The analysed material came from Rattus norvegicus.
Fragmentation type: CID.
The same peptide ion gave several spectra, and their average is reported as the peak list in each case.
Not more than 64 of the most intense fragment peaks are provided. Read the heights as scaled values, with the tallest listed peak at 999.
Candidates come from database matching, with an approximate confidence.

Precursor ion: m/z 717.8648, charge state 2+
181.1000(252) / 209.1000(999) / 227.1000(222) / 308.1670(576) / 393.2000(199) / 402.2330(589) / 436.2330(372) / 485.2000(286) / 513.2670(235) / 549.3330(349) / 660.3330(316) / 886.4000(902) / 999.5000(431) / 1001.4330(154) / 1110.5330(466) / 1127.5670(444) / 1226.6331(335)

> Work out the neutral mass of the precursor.
Neutral mass = 2 × (m/z − 1.00728) = 1433.715 Da.

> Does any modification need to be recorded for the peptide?
The answer is no.

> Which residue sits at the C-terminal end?
Residue: lysine (K).

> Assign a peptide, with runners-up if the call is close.
AHVQIPEEEPTGK, probability 0.99

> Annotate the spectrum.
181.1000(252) [none] / 209.1000(999) [b2] / 227.1000(222) [int(PE)] / 308.1670(576) [b3] / 393.2000(199) [none] / 402.2330(589) [y4] / 436.2330(372) [b4] / 485.2000(286) [none] / 513.2670(235) [y5-H2O] / 549.3330(349) [b5] / 660.3330(316) [y6] / 886.4000(902) [y8] / 999.5000(431) [y9] / 1001.4330(154) [none] / 1110.5330(466) [y10-NH3] / 1127.5670(444) [y10] / 1226.6331(335) [y11]

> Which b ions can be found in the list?
b2, b3, b4 and b5.

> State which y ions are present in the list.
y4, y6, y8, y9, y10 and y11.

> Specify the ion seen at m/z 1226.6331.
Identity of m/z 1226.6331: y11 - the last 11 residues (VQIPEEEPTGK), charge 1+.

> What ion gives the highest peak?
The annotation at m/z 209.1000 is b2, which stands for the first 2 residues (AH), charge 1+.